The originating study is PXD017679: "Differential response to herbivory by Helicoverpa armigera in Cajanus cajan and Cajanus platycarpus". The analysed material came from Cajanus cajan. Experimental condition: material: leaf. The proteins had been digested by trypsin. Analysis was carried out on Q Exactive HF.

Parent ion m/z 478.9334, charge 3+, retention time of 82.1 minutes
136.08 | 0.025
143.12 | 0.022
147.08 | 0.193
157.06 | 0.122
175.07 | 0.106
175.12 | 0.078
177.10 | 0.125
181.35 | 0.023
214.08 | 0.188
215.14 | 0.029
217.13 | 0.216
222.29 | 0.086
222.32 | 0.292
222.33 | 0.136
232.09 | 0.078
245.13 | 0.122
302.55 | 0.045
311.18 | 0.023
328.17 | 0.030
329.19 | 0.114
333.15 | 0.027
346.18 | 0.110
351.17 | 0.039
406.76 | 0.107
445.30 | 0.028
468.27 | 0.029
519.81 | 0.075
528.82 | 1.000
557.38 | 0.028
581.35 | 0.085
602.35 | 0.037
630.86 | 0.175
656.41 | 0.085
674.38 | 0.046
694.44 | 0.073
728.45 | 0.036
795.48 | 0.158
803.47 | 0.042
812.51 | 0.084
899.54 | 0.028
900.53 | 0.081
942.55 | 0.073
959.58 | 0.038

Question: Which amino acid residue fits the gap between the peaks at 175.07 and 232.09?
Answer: With a residue mass of 57.02, glycine (G) matches the gap of 57.02.

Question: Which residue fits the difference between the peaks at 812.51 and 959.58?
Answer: The residue mass of phenylalanine (F) is 147.07, which matches the gap of 147.07.

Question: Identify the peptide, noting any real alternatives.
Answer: SSGFPFTIIRPGR
Probability: 99%

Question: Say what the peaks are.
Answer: 528.82 -> y9 2+ | 217.13 -> int. FP-CO | 147.08 -> a2 | 214.08 -> b3-H2O | 630.86 -> y11 2+ | 795.48 -> y7-NH3 | 157.06 -> b2-H2O | 245.13 -> int. FP | 329.19 -> y3 | 346.18 -> int. PFT | 406.76 -> y7 2+ | 175.07 -> b2 | 581.35 -> y5-NH3 | 812.51 -> y7 | 175.12 -> y1 | 232.09 -> b3 | 519.81 -> y9-H2O 2+ | 694.44 -> y6-NH3 | 942.55 -> y8-NH3 | 674.38 -> y12 2+ | 959.58 -> y8 | 602.35 -> y10 2+ | 728.45 -> int. PFTIIR | 328.17 -> int. PFT-H2O | 215.14 -> int. TI | 468.27 -> y4-NH3 | 311.18 -> y3-H2O

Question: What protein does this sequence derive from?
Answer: NAD(P)-binding domain-containing protein (KK1_043036, A0A151QZZ8), residues 234 to 246.

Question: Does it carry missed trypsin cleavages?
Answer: Zero missed sites.